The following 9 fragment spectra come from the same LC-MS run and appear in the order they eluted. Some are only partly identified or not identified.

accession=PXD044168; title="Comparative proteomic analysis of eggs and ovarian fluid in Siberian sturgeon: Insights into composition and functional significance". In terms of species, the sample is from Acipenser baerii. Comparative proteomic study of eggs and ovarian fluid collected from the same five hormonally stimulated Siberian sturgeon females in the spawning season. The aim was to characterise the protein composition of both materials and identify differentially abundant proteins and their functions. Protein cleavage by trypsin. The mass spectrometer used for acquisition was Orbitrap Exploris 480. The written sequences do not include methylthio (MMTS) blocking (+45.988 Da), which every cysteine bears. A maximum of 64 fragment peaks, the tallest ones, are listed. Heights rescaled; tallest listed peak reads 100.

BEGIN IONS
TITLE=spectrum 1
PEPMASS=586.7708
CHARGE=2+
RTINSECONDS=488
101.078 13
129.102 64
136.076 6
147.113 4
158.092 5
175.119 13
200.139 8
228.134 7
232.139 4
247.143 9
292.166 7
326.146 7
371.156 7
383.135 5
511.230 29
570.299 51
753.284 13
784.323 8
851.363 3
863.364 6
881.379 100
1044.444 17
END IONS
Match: KYPSADPNMK, carrying a sodium ion in place of a proton (+21.982 Da) at an undetermined site (uncertain)
Neutral mass: 1171.527 Da
Marked peaks: 147.113 [y(1)], 784.323 [y(7)], 881.379 [y(8)], 1044.444 [y(9)], 292.166 [b(2)], 129.102 [y(1)-H2O], 863.364 [y(8)-H2O], 136.076 [imm Y]

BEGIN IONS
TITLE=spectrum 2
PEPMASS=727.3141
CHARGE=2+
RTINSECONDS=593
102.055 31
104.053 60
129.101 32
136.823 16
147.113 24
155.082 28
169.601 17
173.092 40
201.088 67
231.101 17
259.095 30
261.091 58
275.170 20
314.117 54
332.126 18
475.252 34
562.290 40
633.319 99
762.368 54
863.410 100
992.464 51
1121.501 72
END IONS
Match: EAMEETEASAEQK isolated at M+1 (secure)
Share of listed intensity explained: 92% | Bond coverage: 10 of 12 | From protein: MICOS complex subunit MIC60 (IMMT, A0AAD8LUR2) | Neutral mass: 1452.614 Da (M+1 peak) | Order taken from the database: E1-A2, A10-E11
Marked peaks: 147.113 [y(1)], 275.170 [y(2)], 475.252 [y(4)], 562.290 [y(5)], 633.319 [y(6)], 762.368 [y(7)], 863.410 [y(8)], 992.464 [y(9)], 1121.501 [y(10)], 201.088 [b(2)], 332.126 [b(3)], 129.101 [y(1)-H2O], 314.117 [b(3)-H2O], 102.055 [a(1)], 173.092 [a(2)], 259.095 [int EE], 261.091 [int ME], 104.053 [imm M]

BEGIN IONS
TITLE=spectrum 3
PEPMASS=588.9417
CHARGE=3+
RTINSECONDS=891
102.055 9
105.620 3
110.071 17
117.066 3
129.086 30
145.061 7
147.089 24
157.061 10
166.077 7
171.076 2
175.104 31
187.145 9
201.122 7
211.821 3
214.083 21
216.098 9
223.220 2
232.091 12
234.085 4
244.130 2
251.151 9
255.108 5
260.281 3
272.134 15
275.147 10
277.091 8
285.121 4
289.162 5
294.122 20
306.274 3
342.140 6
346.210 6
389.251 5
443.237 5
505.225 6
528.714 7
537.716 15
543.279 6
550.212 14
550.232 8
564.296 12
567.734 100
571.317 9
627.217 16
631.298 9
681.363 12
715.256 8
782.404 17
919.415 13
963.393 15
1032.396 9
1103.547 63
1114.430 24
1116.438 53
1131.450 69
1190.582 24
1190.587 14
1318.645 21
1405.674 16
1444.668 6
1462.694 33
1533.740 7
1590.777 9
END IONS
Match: SSGAGSGASPSHTYETLR (secure)
Share of listed intensity explained: 32% | Bond coverage: 9 of 17 | From protein: Delta(3,5)-Delta(2,4)-dienoyl-CoA isomerase, mitochondrial (ECH1, A0AAD8CGD4) | Neutral mass: 1763.803 Da | Order taken from the database: S1-G3, G7-A8, P10-H12, Y14-E15, T16-R18
Marked peaks: 389.251 [y(3)], 681.363 [y(5)], 782.404 [y(6)], 1103.547 [y(9)], 1190.582 [y(10)], 1318.645 [y(12)], 1405.674 [y(13)], 1462.694 [y(14)], 1533.740 [y(15)], 232.091 [b(3)], 543.279 [y(9)-H2O 2+], 1444.668 [y(14)-H2O], 157.061 [b(2)-H2O], 214.083 [b(3)-H2O], 285.121 [b(4)-H2O], 342.140 [b(5)-H2O], 216.098 [int SGA], 102.055 [imm E], 110.071 [imm H]

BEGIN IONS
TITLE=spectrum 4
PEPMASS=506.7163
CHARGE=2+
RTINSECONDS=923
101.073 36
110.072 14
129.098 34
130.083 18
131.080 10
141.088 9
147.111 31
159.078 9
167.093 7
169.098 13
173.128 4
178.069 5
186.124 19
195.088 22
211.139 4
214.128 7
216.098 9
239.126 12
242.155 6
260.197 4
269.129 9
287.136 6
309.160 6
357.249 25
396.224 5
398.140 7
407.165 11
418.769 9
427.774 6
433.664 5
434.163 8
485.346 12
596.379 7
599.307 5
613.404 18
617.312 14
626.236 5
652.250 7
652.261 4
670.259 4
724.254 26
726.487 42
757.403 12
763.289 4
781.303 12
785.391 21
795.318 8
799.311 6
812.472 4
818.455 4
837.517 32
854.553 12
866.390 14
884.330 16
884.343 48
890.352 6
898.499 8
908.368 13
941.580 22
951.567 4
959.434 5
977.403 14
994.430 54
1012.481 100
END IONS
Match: NVEDLDAAK and a calcium ion in place of two protons (+37.947 Da), position not fixed by the fragments (uncertain)
Neutral mass: 1011.418 Da
Marked peaks: 147.111 [y(1)], 670.259 [y(6)], 799.311 [y(7)], 724.254 [b(6)], 652.261 [y(6)-H2O], 781.303 [y(7)-H2O], 186.124 [a(2)]

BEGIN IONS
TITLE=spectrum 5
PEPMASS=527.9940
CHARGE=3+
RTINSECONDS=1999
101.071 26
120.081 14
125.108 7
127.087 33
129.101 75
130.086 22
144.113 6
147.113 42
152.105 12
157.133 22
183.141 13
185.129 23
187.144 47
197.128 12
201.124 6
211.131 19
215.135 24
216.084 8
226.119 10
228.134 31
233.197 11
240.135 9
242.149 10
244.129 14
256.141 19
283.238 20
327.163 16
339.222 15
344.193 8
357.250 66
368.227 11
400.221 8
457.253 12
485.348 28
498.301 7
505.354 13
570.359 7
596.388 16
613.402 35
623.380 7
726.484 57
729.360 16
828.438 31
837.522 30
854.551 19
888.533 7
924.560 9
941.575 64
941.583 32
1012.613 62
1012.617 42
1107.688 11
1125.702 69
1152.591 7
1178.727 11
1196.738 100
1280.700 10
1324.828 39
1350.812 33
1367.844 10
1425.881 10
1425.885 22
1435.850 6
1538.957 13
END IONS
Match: LTK(carb)ALASQLQKPIK (probable)
Share of listed intensity explained: 64% | Bond coverage: 11 of 13 | From protein: Vitellogenin (EOD39_12989, A0A662YPP2) | Neutral mass: 1580.960 Da | Order taken from the database: L1-T2, P12-I13
Marked peaks: 147.113 [y(1)], 357.250 [y(3)], 485.348 [y(4)], 613.402 [y(5)], 726.484 [y(6)], 854.551 [y(7)], 941.575 [y(8)], 1012.613 [y(9)], 1125.702 [y(10)], 1196.738 [y(11)], 1367.844 [y(12)], 215.135 [b(2)], 570.359 [b(5)], 1435.850 [b(13)], 129.101 [y(1)-H2O], 130.086 [y(1)-NH3], 837.522 [y(7)-NH3], 924.560 [y(8)-NH3], 498.301 [y(9)-NH3 2+], 1107.688 [y(10)-H2O], 1178.727 [y(11)-H2O], 1350.812 [y(12)-NH3], 197.128 [b(2)-H2O], 368.227 [b(3)-H2O], 623.380 [b(6)-H2O], 187.144 [a(2)], 157.133 [int AL-CO], 185.129 [int AL], 242.149 [int QL], 344.193 [int TK(carb)A], 400.221 [int LASQ], 101.071 [imm Q]

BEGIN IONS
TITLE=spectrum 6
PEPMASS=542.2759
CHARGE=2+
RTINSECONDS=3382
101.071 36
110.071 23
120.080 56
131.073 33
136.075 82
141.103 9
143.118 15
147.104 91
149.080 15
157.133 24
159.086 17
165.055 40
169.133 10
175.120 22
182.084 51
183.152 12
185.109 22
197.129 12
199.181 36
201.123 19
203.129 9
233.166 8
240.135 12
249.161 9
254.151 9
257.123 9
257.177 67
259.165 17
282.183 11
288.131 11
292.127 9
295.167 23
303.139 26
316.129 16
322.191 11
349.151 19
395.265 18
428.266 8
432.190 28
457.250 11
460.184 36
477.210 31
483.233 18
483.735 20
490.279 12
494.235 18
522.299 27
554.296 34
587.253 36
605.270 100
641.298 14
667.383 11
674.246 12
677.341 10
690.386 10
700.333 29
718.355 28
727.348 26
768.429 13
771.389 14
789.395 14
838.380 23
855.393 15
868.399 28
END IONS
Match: QQGYQIAIY (secure)
Share of listed intensity explained: 33% | Bond coverage: 6 of 8 | From protein: Vitellogenin (EOD39_12989, A0A662YPP2) | Neutral mass: 1082.537 Da | Order taken from the database: G3-Y4
Marked peaks: 182.084 [y(1)], 295.167 [y(2)], 257.123 [b(2)], 477.210 [b(4)], 605.270 [b(5)], 718.355 [b(6)], 789.395 [b(7)], 460.184 [b(4)-NH3], 587.253 [b(5)-H2O], 700.333 [b(6)-H2O], 771.389 [b(7)-H2O], 101.071 [a(1)], 349.151 [int QGY], 136.075 [imm Y]

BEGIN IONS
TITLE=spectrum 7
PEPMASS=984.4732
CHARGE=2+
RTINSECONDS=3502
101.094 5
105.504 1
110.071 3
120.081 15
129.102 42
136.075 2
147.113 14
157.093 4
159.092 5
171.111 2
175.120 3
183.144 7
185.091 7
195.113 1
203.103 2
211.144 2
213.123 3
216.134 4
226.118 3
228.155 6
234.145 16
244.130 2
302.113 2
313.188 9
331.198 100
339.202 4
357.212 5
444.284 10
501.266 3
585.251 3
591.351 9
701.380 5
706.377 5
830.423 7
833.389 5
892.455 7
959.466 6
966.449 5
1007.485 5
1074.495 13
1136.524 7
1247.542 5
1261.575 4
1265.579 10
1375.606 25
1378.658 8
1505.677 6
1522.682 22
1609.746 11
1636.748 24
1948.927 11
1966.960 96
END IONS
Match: KVESGSLEEDWDFLPSK isolated at M+2 (secure)
Share of listed intensity explained: 67% | Bond coverage: 13 of 16 | Neutral mass: 1966.932 Da (M+2 peak) | Order taken from the database: K1-E3, S4-G5
Marked peaks: 147.113 [y(1)], 234.145 [y(2)], 331.198 [y(3)], 444.284 [y(4)], 591.351 [y(5)], 706.377 [y(6)], 892.455 [y(7)], 1007.485 [y(8)], 1136.524 [y(9)], 1265.579 [y(10)], 1378.658 [y(11)], 1609.746 [y(14)], 357.212 [b(3)], 501.266 [b(5)], 701.380 [b(7)], 830.423 [b(8)], 959.466 [b(9)], 1074.495 [b(10)], 1375.606 [b(12)], 1522.682 [b(13)], 129.102 [y(1)-H2O], 216.134 [y(2)-H2O], 313.188 [y(3)-H2O], 1247.542 [y(10)-H2O], 1505.677 [y(13)-NH3], 211.144 [b(2)-NH3], 339.202 [b(3)-H2O], 185.091 [int PS], 302.113 [int DW], 120.081 [imm F], 159.092 [imm W]

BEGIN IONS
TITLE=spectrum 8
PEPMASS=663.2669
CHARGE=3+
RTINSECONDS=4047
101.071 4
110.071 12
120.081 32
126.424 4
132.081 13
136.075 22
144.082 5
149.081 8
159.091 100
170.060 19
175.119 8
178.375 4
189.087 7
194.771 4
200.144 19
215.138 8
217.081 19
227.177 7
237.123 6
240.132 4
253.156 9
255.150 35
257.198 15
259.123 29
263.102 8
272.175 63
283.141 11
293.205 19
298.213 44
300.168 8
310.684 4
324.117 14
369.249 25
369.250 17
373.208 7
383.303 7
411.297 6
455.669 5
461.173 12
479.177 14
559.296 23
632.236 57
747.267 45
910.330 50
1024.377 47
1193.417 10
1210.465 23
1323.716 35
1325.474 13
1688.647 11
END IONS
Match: WLTDFDWNYDGNHCR (secure)
Share of listed intensity explained: 61% | Bond coverage: 10 of 14 | Neutral mass: 1986.779 Da | Order taken from the database: W1-L2, T3-F5, G11-N12
Marked peaks: 175.119 [y(1)], 324.117 [y(2)], 461.173 [y(3)], 632.236 [y(5)], 747.267 [y(6)], 910.330 [y(7)], 455.669 [y(7) 2+], 1024.377 [y(8)], 1210.465 [y(9)], 1325.474 [y(10)], 1688.647 [y(13)], 300.168 [b(2)], 1193.417 [y(9)-NH3], 272.175 [a(2)], 189.087 [int TD-CO], 215.138 [int LT], 217.081 [int TD], 263.102 [int DF], 479.177 [int TDFD], 110.071 [imm H], 120.081 [imm F], 136.075 [imm Y], 159.091 [imm W]

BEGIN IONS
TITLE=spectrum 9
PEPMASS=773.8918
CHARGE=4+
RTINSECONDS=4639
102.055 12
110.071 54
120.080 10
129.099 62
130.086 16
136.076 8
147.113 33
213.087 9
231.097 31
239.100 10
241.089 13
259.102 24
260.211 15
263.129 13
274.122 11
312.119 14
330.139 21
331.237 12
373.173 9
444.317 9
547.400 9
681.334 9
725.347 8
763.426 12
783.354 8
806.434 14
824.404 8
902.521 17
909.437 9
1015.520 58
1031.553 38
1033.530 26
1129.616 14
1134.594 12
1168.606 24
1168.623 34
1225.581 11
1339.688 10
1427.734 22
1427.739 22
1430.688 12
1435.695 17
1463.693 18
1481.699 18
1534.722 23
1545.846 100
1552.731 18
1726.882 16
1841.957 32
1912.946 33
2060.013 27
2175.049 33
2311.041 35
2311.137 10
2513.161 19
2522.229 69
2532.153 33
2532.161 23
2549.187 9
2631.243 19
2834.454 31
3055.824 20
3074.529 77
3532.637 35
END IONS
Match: EEALKPLHDFAN(deam)DAISTAHEEETVLALK (probable)
Share of listed intensity explained: 52% | Bond coverage: 15 of 27 | From protein: Vitellogenin (EOD39_13742, A0A662YPA3) | Neutral mass: 3091.538 Da | Order taken from the database: A3-K5, P6-H8, A11-N12, S16-A18, E21-V24, A26-L27
Marked peaks: 147.113 [y(1)], 331.237 [y(3)], 444.317 [y(4)], 902.521 [y(8)], 1031.553 [y(9)], 1168.623 [y(10)], 1427.739 [y(13)], 806.434 [y(15) 2+], 1726.882 [y(16)], 1912.946 [y(18)], 2060.013 [y(19)], 2175.049 [y(20)], 2522.229 [y(23)], 2834.454 [y(26)], 1033.530 [b(9)], 1481.699 [b(13)], 1552.731 [b(14)], 130.086 [y(1)-NH3], 312.119 [b(3)-H2O], 763.426 [b(7)-H2O], 1015.520 [b(9)-H2O], 1463.693 [b(13)-H2O], 1534.722 [b(14)-H2O], 824.404 [b(15)-H2O 2+], 2532.153 [b(23)-H2O], 2631.243 [b(24)-H2O], 102.055 [a(1)], 231.097 [a(2)], 681.334 [int PLHDFA], 110.071 [imm H], 120.080 [imm F]